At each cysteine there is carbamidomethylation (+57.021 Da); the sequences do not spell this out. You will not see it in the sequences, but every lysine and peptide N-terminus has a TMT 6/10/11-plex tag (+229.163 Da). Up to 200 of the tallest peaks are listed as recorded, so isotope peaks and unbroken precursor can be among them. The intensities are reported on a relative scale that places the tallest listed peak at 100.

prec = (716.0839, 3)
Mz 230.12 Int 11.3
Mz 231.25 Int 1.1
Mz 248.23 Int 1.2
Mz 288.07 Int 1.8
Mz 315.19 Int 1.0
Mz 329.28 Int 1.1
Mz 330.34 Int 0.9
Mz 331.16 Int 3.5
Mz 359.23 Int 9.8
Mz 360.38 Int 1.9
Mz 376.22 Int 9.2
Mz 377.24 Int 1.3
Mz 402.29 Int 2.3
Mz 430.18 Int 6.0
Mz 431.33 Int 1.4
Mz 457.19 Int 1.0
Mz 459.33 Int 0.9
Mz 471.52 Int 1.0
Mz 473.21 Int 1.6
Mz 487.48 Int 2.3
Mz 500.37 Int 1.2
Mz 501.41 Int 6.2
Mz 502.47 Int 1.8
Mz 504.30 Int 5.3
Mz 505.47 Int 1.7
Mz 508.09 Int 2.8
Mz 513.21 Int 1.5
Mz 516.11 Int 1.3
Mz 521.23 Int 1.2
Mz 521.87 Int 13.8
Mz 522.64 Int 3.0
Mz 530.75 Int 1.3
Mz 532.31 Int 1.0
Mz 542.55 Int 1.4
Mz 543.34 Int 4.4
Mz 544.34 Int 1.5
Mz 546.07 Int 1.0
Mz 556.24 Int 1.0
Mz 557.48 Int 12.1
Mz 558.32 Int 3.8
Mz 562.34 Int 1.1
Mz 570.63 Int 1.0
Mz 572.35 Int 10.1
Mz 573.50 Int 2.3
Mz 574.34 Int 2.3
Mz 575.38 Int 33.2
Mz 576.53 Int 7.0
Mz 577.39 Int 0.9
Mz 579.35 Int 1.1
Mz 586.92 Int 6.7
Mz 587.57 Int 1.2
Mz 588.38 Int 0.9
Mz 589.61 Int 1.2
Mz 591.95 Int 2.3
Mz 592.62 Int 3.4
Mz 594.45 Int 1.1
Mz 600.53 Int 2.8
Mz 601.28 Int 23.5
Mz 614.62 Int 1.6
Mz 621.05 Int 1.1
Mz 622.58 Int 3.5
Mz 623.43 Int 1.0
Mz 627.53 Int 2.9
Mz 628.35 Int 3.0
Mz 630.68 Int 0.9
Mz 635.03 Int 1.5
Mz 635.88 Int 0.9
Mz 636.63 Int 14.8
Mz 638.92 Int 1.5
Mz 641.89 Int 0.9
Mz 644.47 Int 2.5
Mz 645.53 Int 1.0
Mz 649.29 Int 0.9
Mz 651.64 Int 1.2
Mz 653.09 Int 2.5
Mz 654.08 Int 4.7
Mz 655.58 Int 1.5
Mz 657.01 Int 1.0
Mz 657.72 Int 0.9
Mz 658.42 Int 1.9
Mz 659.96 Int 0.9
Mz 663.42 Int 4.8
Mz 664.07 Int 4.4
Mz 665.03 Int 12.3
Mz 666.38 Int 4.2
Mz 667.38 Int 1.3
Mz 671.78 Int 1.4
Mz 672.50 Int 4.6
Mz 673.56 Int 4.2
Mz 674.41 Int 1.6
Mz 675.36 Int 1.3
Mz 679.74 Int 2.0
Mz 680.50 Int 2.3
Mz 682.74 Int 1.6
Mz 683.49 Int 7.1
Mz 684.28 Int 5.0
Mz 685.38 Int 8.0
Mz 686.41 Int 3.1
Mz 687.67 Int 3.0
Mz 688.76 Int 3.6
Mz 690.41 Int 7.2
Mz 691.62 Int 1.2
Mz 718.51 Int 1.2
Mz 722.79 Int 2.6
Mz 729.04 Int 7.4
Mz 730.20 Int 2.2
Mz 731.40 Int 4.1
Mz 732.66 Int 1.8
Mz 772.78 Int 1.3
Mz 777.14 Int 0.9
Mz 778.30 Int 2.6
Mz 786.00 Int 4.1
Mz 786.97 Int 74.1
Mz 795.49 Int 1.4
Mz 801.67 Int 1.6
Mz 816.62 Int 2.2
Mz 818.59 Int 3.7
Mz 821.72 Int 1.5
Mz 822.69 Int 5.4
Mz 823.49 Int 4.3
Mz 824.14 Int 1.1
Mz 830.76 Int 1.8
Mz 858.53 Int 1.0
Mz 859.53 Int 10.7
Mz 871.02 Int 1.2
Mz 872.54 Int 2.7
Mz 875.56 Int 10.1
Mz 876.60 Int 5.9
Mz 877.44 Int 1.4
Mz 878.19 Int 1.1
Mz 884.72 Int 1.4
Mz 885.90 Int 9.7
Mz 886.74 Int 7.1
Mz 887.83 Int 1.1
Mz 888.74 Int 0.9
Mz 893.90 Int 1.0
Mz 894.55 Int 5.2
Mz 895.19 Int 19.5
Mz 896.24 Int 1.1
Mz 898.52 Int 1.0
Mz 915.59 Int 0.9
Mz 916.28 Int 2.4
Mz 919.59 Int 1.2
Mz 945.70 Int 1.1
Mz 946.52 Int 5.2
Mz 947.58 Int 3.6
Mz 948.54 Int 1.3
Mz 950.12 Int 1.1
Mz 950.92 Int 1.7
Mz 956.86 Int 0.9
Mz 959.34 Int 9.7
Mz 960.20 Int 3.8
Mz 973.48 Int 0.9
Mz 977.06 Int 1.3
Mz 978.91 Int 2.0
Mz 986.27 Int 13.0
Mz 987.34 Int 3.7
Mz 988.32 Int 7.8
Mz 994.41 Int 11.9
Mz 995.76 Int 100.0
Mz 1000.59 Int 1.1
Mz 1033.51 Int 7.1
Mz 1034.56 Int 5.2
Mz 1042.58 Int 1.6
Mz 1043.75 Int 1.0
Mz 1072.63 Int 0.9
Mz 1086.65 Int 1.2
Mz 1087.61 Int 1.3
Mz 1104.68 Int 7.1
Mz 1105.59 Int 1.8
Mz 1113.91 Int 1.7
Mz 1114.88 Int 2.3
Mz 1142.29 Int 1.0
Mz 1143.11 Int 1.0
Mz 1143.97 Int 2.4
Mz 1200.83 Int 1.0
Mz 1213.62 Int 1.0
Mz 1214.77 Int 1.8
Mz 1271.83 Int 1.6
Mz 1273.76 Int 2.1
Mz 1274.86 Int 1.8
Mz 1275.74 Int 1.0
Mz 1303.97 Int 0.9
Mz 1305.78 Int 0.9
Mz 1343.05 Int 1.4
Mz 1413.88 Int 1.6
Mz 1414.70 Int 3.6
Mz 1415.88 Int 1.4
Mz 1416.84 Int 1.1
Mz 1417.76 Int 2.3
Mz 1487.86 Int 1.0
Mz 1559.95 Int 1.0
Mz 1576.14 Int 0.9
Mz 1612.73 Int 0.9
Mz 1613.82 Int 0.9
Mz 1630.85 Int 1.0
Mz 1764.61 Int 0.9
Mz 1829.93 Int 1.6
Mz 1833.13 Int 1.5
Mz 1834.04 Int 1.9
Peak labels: a1 (331.16), b1 (359.23), b1 13C (360.38), y1 (376.22), y1 13C (377.24), a2 (402.29), b2 (430.18), b2 13C (431.33), b3 (501.41), b3 13C (502.47), y2 (504.30), y2 13C (505.47), b6^2+ (521.87), b7^2+ (557.48), b4 (572.35), b4 13C (573.50), y3 (575.38), y3 13C (576.53), b8^2+ (601.28), b9^2+ (636.63), b10^2+ (665.03), b5 (685.38), b5 13C (686.41), y4 (690.41), b11^2+ (729.04), y10^2+ (731.40), y5 (818.59), y6 (875.56), y6 13C (876.60), b14^2+ or y14-H2O^2+ (885.90), y14^2+ (894.55), y7 (946.52), y7 13C (947.58), y8 (1033.51), y8 13C (1034.56), y9 (1104.68), y9 13C (1105.59)
Match: EAAALKASAGQDAQK
Reliability: 99%
Modified residues: only the fixed ones; Theoretical neutral mass: 2145.2362 Da; Share of listed intensity explained: 33%; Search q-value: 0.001; Taxon: Pelagomonas calceolata; Residues whose order the peaks leave open: none

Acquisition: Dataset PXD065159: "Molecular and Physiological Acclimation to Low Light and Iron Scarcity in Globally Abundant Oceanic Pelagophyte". Species of origin: Pelagomonas calceolata. Sample details: strain: CCMP1756; material: cells; medium: Aquil synthetic seawater; mixed conditions: iron replete, deplete and resupply at high and low light, day and night, plus pooled reference; fraction: 10. The proteins underwent trypsin digestion. The spectra come from LTQ Orbitrap Velos, and fragmentation was by CID. Fragment masses are of low resolution, good to about 0.5 m/z.